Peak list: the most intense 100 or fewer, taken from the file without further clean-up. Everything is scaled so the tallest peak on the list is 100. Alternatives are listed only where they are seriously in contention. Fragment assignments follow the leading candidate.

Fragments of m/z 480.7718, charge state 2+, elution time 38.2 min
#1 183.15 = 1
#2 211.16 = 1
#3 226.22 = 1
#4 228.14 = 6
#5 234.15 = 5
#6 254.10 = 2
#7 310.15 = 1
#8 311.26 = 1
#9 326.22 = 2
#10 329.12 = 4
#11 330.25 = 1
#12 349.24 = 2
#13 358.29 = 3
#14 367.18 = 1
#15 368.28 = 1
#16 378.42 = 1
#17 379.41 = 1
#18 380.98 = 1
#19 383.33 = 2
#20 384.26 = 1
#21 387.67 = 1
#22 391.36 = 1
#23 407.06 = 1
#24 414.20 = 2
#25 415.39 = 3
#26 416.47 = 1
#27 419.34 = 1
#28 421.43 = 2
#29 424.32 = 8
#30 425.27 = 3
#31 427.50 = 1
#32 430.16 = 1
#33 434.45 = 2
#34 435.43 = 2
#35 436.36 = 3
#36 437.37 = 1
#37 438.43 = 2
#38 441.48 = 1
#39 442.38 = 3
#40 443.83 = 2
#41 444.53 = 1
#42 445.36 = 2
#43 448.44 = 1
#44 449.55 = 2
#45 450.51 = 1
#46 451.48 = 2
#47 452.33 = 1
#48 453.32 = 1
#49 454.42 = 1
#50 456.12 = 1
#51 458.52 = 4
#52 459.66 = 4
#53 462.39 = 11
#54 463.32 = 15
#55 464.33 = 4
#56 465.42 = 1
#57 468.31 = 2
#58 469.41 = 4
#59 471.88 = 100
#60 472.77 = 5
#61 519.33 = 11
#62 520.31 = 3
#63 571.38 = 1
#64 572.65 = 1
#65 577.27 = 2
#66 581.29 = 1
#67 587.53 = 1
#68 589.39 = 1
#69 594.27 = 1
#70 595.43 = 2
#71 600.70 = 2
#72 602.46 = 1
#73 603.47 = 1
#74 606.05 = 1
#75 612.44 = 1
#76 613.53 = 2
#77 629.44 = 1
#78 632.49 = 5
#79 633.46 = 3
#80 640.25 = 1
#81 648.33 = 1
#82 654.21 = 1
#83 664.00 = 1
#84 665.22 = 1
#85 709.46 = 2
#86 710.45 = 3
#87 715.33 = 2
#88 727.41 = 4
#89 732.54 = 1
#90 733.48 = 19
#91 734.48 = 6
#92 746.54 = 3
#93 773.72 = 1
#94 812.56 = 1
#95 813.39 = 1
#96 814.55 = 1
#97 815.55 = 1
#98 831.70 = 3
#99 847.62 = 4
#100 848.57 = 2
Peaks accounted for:
| m/z | ion |
|---|---|
| 228.14 | b(2) |
| 234.15 | y(2) |
| 329.12 | b(3) |
| 424.32 | b(4)-H2O or y(8) 2+ |
| 442.38 | b(4) |
| 445.36 | y(4)-NH3 |
| 462.39 | y(4) |
| 471.88 | parent-H2O 2+ |
| 519.33 | y(5) |
| 520.31 | y(5) isotope |
| 632.49 | y(6) |
| 709.46 | b(7)-H2O |
| 710.45 | b(7)-NH3 |
| 727.41 | b(7) |
| 733.48 | y(7) |
| 734.48 | y(7) isotope |
| 847.62 | y(8) |
| 848.57 | y(8) isotope |
Sequence: INTLGLDSK (99%)
Calculated monoisotopic mass: 959.5288 Da; Mass error: +0.3 ppm; Bonds covered: 6 of 8; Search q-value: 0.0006; Residues whose order the peaks leave open: L6-D7, S8-K9

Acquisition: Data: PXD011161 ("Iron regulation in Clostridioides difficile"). Biological source: Clostridioides difficile 050-P50-2011. Recorded for this sample: material: cells (cytoplasmic proteome); genotype: wild type; treatment: low iron; dose: 0.2 µM iron; time: exponential growth phase; medium: Clostridium difficile minimal medium (CDMM). The protease used was trypsin. The spectra come from LTQ Orbitrap Elite, and fragmentation was by CID. Expect fragment mass errors of up to 0.5 m/z.